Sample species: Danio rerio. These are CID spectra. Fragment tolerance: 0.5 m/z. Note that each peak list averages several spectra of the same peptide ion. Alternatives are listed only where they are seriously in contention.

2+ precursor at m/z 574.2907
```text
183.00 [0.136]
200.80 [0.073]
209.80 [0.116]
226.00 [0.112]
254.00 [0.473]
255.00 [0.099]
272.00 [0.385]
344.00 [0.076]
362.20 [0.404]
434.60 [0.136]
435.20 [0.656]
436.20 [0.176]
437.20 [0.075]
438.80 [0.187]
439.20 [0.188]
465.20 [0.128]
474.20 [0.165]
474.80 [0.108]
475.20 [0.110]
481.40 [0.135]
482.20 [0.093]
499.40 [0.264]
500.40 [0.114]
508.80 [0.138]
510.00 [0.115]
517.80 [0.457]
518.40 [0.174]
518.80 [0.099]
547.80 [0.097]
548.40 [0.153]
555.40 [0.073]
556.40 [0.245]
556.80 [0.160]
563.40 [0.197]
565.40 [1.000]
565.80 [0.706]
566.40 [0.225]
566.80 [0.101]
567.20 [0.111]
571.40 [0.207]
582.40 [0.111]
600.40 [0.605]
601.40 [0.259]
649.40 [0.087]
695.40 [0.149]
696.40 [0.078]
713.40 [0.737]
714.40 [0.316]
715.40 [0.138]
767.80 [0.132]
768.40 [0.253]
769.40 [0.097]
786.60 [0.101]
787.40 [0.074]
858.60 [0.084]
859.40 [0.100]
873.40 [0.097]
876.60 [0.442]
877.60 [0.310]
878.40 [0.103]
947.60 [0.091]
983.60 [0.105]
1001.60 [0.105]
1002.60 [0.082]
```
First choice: [Acetyl]-ASAYLTHSQK
Confidence: near certain, 99%
PTMs: acetylation on the N-terminus
Chemical formula: C50H78N14O17
Share of listed intensity explained: 63%
Bonds covered: 9 of 9
Annotated peaks: y3 362.20, y4 499.40, y5 600.40, y6 713.40, y7 876.60, y7^2 438.80, y8 947.60, y9^2 517.80, b2 200.80, b3 272.00, b4 435.20, b5 548.40, b6 649.40, b8 873.40, b9 1001.60, y3-H2O 344.00, y6-H2O 695.40, y7-NH3 859.40, b2-H2O 183.00, b3-H2O 254.00, b7-H2O 768.40, b9-H2O 983.60, precursor-H2O^2 565.40, b4 M+1 436.20, y4 M+1 500.40, y5 M+1 601.40, y6 M+1 714.40, b7-H2O M+1 769.40, y7 M+1 877.60, b9 M+1 1002.60